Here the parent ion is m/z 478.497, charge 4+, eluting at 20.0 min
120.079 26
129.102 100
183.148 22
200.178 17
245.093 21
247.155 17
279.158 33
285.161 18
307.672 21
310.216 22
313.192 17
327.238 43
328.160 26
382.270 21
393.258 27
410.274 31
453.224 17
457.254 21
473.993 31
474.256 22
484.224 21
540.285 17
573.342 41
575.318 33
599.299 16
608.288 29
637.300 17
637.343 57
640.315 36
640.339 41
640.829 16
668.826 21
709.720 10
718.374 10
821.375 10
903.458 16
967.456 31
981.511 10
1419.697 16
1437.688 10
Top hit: KVVM[+15.9949]TGPSKDNTPM[+15.9949]FVK, probability 0.90
PTMs: oxidation on M4 and oxidation on M14 | Calculated monoisotopic mass: 1909.9642 Da | Intensity explained: 60% | Source protein: Glyceraldehyde-3-phosphate dehydrogenase A (gapA, P0A9B4) | Taxon: Escherichia coli
Explained peaks: imm. F at 120.079; y1-H2O at 129.102; a2 at 200.178; int. PM[+15.9949] at 245.093; b5-H2O++ at 279.158; b6-H2O++ at 307.672; b3-NH3 at 310.216; b3 at 327.238; b4-CH4SO at 410.274; b4-NH3 at 457.254; prec-H2O++++ at 473.993; y8++ at 484.224; y4 at 540.285; b5 at 575.318; y5 at 637.343; y11++ at 640.315; y12++ at 668.826; y8 at 967.456; y13-H2O at 1419.697; y13 at 1437.688

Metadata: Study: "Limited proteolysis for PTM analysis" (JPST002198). Digestion enzyme: trypsin. The mass spectrometer was TripleTOF 5600.